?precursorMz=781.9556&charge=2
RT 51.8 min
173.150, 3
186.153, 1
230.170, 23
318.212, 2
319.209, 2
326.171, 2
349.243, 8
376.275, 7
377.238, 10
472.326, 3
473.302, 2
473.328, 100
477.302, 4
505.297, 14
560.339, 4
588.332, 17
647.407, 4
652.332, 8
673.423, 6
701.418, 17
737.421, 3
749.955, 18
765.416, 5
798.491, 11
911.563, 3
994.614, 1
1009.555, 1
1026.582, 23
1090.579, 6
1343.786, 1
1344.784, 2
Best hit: (+229.16)-FQM(+15.99)IPLDPK(+229.16) [99%]
Chemical formula: C67[13C]8H121N13[15N]2O18S
Monoisotopic mass: 1561.8944 Da
Share of listed intensity explained: 89%
Protein match: Thrombospondin-1 (Thbs1, A0A0G2JV24)
Observed mass: 1561.897 Da
Order not fixed by the main ion series: P5-D7
Marked peaks: whole tag = 230.170, internal PLD = 326.171, a(1) = 349.243, y(1) = 376.275, b(1) = 377.238, y(2) = 473.328, a(2) = 477.302, b(2) = 505.297, b(3)-CH4SO = 588.332, b(3) = 652.332, b(4)-CH4SO = 701.418, a(4) = 737.421, parent-CH4SO^2 = 749.955, b(4) = 765.416, y(5) = 798.491, y(7)-CH4SO = 994.614, b(7)-CH4SO = 1026.582, b(7) = 1090.579

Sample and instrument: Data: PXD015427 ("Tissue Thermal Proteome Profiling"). This sample is of Rattus norvegicus origin. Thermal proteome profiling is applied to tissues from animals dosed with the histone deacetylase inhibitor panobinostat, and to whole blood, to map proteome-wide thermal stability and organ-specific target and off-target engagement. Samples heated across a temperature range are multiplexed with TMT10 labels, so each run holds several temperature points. Heated tissue or blood lysates processed with modified SP3, trypsin digestion, TMT10 labelling; shotgun LC-MS/MS on Q Exactive and Orbitrap Fusion Lumos. Proteolysis was carried out with trypsin. MS2 fragmentation method: HCD.